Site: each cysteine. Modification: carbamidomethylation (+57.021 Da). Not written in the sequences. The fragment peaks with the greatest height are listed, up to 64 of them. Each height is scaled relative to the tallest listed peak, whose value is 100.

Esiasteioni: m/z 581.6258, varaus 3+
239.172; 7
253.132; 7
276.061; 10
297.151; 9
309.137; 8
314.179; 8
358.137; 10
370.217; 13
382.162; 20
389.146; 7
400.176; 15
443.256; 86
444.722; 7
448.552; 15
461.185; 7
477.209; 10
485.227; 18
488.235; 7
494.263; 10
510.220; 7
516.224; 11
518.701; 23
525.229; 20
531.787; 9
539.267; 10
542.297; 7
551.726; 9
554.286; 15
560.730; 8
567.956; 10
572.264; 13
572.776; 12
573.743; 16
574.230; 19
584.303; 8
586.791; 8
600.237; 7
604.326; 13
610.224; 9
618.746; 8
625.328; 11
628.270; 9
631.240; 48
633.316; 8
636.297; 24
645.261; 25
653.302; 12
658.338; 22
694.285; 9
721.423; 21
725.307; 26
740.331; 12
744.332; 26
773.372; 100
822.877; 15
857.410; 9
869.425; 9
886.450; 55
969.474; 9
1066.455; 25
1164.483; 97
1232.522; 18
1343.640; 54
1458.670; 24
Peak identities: {"y4": 443.26, "y6": 658.34, "y7": 773.37, "y8": 886.45, "b5": 485.23, "b6": 645.26, "b7": 744.33, "b8": 857.41, "y5-NH3": 554.29, "y8-NH3": 869.43, "QPA internal": 297.15, "IDC internal": 389.15}
Candidate sequences: {"AGQIDCVIIDSQPAQK": "90%"}
Mods: only the fixed ones
Explained intensity: 32%
Backbone bonds with an ion: 7 of 15
Neutral mass: 1741.856 Da
Order taken from the database: A1-D5, S11-Q12, P13-K16

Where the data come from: The peptides come from proteins digested with trypsin.